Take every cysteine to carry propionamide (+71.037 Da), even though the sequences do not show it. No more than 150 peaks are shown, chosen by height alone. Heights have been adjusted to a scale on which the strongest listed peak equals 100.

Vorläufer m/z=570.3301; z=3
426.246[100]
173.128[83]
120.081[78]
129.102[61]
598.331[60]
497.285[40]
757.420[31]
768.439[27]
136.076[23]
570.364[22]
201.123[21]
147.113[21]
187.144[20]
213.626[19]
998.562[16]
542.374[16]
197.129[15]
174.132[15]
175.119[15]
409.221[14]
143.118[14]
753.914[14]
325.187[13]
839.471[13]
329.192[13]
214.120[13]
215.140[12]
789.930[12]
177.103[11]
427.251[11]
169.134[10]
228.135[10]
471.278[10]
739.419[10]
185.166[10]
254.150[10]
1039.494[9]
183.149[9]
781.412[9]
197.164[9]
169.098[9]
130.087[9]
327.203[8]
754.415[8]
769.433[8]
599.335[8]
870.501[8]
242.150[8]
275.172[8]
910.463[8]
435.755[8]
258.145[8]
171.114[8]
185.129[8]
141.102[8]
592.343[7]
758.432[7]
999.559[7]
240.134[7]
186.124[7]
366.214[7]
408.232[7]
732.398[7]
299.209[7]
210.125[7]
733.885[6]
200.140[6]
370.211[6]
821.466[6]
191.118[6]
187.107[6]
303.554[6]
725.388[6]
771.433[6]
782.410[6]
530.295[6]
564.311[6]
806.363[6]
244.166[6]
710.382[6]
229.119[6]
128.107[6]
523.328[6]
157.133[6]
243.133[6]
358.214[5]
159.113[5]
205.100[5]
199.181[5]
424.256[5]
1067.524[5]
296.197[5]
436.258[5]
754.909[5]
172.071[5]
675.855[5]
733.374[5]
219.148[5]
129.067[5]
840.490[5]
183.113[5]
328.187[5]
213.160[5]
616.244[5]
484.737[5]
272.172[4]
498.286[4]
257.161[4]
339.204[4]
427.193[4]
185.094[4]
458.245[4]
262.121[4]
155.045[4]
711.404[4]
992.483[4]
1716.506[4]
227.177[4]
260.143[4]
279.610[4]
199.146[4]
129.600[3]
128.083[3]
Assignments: immonium F = 120.08, AG internal = 129.07, AP-CO internal = 141.10, GL-CO internal = 143.12, IA-CO internal = 157.13, VS-CO internal = 159.11, AP internal = 169.10, PV-CO internal = 169.13, GL internal = 171.11, y1 = 175.12, IA internal = 185.13, VS internal = 187.11, LT-CO internal = 187.14, PV internal = 197.13, VV internal = 199.15, a2 = 200.14, b2-H2O = 210.13, y4++ = 213.63, LT internal = 215.14, b2 = 228.14, IAG internal = 242.15, PVV internal = 296.20, b3 = 325.19, y3 = 329.19, b7-H2O++ = 370.21, y4-H2O = 408.23, y4-NH3 = 409.22, b4 = 424.26, y4 = 426.25, y4 iso1 = 427.25, b8++ = 435.76, b8++ iso1 = 436.26, b9++ = 471.28, y5 = 497.29, y5 iso1 = 498.29, b5 = 523.33, PVVSF internal = 530.30, b6-H2O = 592.34, y6 = 598.33, y6 iso1 = 599.34, y7 = 711.40, b15++ = 739.42, b7 = 757.42, y8 = 768.44, y9-H2O = 821.47, y9 = 839.47, b8 = 870.50, b10 = 998.56, b10 iso1 = 999.56
Best hit: (fo)-AKPVVSFIAGLTAPPGR (65%); else AK(fo)PVVSFIAGLTAPPGR (5%)

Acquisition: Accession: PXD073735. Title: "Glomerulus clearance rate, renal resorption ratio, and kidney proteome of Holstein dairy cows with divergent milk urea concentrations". Species: Bos taurus. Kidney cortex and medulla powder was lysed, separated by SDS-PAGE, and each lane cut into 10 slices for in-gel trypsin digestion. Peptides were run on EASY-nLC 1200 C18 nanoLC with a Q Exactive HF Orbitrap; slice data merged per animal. Recorded for this sample: strain: German Holstein; material: kidney cortex and medulla; medium: total mixed ration, 15% crude protein. The protease here was trypsin. MS used: Q Exactive HF.